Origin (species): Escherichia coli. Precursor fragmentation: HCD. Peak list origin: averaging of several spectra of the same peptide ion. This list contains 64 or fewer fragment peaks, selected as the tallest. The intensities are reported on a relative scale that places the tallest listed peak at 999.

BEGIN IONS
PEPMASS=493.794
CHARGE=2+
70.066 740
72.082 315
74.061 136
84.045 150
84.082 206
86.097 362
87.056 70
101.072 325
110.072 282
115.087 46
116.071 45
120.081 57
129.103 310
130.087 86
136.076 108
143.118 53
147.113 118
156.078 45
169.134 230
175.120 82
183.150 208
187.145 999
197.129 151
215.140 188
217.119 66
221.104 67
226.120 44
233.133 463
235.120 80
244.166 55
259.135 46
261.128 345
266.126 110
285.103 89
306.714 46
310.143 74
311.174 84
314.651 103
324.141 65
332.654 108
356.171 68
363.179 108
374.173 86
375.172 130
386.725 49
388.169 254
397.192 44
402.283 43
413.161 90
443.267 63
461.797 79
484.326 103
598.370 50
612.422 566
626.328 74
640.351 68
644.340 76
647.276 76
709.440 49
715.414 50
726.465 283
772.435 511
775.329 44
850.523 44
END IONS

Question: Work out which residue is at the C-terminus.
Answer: Lysine (K)

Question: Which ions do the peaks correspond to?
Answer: y1 +K = 147.113, y3 +VR = 402.283, y5 +PI = 612.422, y5^2 = 306.714, y6 +N = 726.465, b2 +M(ox)L = 261.128, b3 +N = 375.172, y1-H2O = 129.103, y1-NH3 = 130.087, y6-NH3 = 709.440, b2-CH4SO = 197.129, b3-CH4SO = 311.174, a2 = 233.133, precursor-CH4SO^2 = 461.797, imm P = 70.066, imm V = 72.082, imm K-NH3 = 84.082, imm L/I = 86.097, imm N = 87.056

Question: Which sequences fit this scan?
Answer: M(ox)LNPIVRK (confidence 99%)